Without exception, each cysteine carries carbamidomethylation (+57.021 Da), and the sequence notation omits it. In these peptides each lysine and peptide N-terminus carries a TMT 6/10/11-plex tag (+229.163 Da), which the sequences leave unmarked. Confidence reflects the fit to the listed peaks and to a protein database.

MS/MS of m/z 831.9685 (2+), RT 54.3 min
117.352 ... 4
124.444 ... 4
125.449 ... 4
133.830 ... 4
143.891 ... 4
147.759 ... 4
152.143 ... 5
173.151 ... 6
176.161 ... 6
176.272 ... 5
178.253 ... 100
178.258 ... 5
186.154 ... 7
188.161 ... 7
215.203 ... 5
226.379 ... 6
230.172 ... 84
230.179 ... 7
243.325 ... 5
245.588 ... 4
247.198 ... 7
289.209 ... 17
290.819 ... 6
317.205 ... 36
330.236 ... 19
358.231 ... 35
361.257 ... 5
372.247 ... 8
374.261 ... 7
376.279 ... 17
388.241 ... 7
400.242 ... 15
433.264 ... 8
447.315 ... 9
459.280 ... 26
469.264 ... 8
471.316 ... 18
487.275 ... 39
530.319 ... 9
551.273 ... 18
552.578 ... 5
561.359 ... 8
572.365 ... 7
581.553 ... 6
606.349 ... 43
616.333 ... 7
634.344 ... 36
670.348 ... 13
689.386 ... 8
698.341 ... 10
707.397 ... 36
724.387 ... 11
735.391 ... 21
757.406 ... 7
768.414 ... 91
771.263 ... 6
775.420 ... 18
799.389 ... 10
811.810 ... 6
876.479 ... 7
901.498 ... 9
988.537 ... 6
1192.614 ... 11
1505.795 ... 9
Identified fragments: 376.279 (y1 +K), 447.315 (y2 +A), 561.359 (y3 +N), 876.479 (y6 +NSN), 1192.614 (y9 +TTN), 358.231 (b1 +Q), 471.316 (b2 +L), 572.365 (b3 +T), 901.498 (b6 +TNN), 988.537 (b7 +S), 330.236 (a1), 230.172 (tag ion)
Top hit: QLTTNNSNNAK
Estimated probability: 0.90
Competing matches: none found
Mods: only the fixed ones
Molecular formula: C63[13C]8H121N19[15N]2O24
Monoisotopic mass: 1661.9102 Da
Matched intensity: 23%
Bond coverage: 9 of 10
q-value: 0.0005
From protein: Flagellin (Dhaf_4189, B8FTV4)
Location: 15-25
Protein's organism: Desulfitobacterium hafniense
Order not fixed by the main ion series: T4-N5

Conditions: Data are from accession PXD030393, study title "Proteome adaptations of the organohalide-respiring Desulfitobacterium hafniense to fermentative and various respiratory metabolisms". Organism: Desulfitobacterium hafniense DCB-2. The sample: strain: DCB-2; material: cells; extract: OFF-Gel peptide fraction; fraction: 12. Protease for the digest: trypsin. Acquisition details: instrument Orbitrap Fusion Lumos, fragmentation HCD.